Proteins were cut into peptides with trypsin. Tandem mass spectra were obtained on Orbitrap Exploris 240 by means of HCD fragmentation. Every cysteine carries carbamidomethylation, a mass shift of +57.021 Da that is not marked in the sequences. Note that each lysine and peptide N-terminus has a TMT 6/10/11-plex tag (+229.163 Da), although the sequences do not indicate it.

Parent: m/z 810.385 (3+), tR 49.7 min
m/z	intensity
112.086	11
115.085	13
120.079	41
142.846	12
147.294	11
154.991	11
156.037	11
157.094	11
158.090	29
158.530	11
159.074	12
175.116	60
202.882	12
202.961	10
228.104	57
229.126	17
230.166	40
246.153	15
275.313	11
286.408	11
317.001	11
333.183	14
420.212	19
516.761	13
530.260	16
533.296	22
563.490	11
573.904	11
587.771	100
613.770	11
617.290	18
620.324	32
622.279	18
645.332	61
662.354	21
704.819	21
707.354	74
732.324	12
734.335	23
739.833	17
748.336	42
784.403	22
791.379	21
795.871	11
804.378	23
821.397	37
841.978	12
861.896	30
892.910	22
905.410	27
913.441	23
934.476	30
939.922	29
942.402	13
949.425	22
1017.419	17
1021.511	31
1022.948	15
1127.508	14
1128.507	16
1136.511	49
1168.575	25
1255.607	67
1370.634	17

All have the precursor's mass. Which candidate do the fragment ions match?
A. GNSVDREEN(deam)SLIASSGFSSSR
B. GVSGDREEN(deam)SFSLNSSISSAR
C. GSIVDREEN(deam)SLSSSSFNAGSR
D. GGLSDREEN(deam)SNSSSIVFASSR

Option: B; peptide: GVSGDREEN(deam)SFSLNSSISSAR. b and y ions matched in the spectrum: 1 for A, 20 for B, 1 for C and 2 for D.

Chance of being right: 0.99
Annotated peaks: imm(R-NH3) (112.09) | imm(F) (120.08) | y1-NH3 (158.09) | internal SA (159.07) | y1 (175.12) | y2-NH3 (229.13) | tag ion (230.17) | y2 (246.15) | y3 (333.18) | y4 (420.21) | b8++ (530.26) | y5 (533.30) | b9++ (587.77) | y6 (620.32) | b10-H2O++ (622.28) | b5 (645.33) | b11++ (704.82) | y7 (707.35) | b12++ (748.34) | b6-NH3 (784.40) | b13-H2O++ (795.87) | prec-H2O+++ (804.38) | y8 (821.40) | b14++ (861.90) | y16++ (892.91) | b15++ (905.41) | b7-NH3 (913.44) | y9 (934.48) | b16-H2O++ (939.92) | y10 (1021.51) | y11 (1168.58) | y12 (1255.61) | y13 (1370.63)